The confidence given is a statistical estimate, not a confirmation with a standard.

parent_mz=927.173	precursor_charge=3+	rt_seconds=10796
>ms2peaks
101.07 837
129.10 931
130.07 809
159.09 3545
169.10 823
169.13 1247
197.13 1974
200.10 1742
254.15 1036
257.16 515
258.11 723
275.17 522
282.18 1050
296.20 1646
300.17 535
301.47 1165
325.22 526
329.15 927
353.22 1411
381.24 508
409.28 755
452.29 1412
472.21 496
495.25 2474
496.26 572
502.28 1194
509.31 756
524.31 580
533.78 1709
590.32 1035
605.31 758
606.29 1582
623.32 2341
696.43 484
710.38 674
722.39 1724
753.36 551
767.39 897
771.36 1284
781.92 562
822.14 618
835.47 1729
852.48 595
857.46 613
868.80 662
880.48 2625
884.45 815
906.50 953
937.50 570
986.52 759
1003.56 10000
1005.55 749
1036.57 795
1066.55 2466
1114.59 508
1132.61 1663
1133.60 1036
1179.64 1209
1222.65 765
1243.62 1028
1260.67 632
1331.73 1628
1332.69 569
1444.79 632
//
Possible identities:
1. GVPVVIDADGLWLIAQEPALVQGYQK (99%)
Modifications: none
Calculated monoisotopic mass: 2778.4956 Da
Bond coverage: 15 of 25
Matched peaks: [(101.07, "imm(Q)"), (129.10, "a2"), (159.09, "imm(W)"), (169.10, "internal PA"), (169.13, "internal VP-CO"), (197.13, "internal VP"), (200.10, "internal AQ"), (254.15, "b3"), (257.16, "y2-H2O"), (258.11, "internal QE"), (275.17, "y2"), (282.18, "internal PAL"), (296.20, "internal VPV"), (300.17, "internal LW"), (325.22, "a4"), (329.15, "internal AQE"), (353.22, "b4"), (409.28, "internal PVVI"), (452.29, "b5"), (495.25, "y4"), (502.28, "y9^2+"), (509.31, "internal PALVQ"), (524.31, "internal PVVID"), (606.29, "y5-NH3"), (623.32, "y5"), (722.39, "y6"), (835.47, "y7"), (906.50, "y8"), (986.52, "y9-NH3"), (1003.56, "y9"), (1036.57, "b11"), (1114.59, "y10-H2O"), (1132.61, "y10"), (1222.65, "b12"), (1243.62, "y11-NH3"), (1260.67, "y11"), (1444.79, "y13")]

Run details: Derived from Sus scrofa domesticus. Digestion was done with trypsin. Precursors were fragmented using HCD; instrument: Q Exactive HF.